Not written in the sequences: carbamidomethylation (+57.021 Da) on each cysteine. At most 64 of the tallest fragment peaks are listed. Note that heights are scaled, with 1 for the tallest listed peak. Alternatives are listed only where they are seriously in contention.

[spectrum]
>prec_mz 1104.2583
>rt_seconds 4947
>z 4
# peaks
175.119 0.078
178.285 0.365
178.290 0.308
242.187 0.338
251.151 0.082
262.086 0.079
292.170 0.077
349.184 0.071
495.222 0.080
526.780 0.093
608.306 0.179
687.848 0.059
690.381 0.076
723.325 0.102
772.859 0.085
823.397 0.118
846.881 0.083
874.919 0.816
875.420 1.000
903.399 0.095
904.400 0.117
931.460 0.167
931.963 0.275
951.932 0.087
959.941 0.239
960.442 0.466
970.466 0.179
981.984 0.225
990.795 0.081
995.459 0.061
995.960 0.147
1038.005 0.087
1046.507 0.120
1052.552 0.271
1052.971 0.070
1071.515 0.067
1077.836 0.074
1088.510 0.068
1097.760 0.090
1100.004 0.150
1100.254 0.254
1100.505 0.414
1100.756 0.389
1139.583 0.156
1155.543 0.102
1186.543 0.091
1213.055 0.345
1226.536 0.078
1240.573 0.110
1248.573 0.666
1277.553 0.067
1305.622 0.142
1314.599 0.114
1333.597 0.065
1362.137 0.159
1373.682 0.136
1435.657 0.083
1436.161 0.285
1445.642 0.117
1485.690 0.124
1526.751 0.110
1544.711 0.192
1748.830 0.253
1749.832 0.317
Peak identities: y1 175.119, b2 251.151, internal-M[Oxidation]N 262.086, y3 349.184, b4 495.222, y9++ 526.780, b5 608.306, y6 690.381, b12++ 723.325, b13++ 772.859, b7 823.397, y15++ 874.919, y15++ isotope 875.420, b15++ 903.399, y16++ 931.460, y16++ isotope 931.963, b16++ 959.941, b16++ isotope 960.442, b8 970.466, y17++ 981.984, b17++ 995.459, y18++ 1046.507, y9 1052.552, b18++ 1052.971, b9 1071.515, precursor-NH3++++ 1100.004, precursor-NH3++++ isotope 1100.254, precursor-NH3++++ 2nd isotope 1100.505, precursor-NH3++++ 3rd isotope 1100.756, y10 1139.583, y19++ 1155.543, b10 1186.543, y20++ 1213.055, b20++ 1226.536, y31+++ 1240.573, y21++ 1248.573, b11 1314.599, b22++ 1333.597, y23++ 1362.137, y12 1373.682, y24++ 1435.657, b12 1445.642, b13 1544.711, y15 1748.830, y15 isotope 1749.832
Leading candidate: LHDEISQFTDQMVM[Oxidation]NLADW[Dioxidation]ETLPYDSFSPHQDIISSR
Estimated confidence: 90%
Mods: oxidation on M14 and dioxidation on W19
Share of listed intensity explained: 77%
Cleavages seen: 26 of 36
Precursor neutral mass: 4413.004 Da
Stretches of unproven order: L1-H2, D3-E4, P23-D25, S26-F27, P29-Q31, D32-I34

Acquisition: Sample origin: Escherichia coli. Whole-cell cross-linking of E. coli, RpoB pull-down, digestion, peptide size-exclusion chromatography fractionation; LC-MS/MS on Orbitrap Fusion Lumos. Recorded for this sample: fraction: peptide SEC fraction 5. The protease used was trypsin. Tandem mass spectra were obtained on Orbitrap Fusion Lumos by means of HCD fragmentation.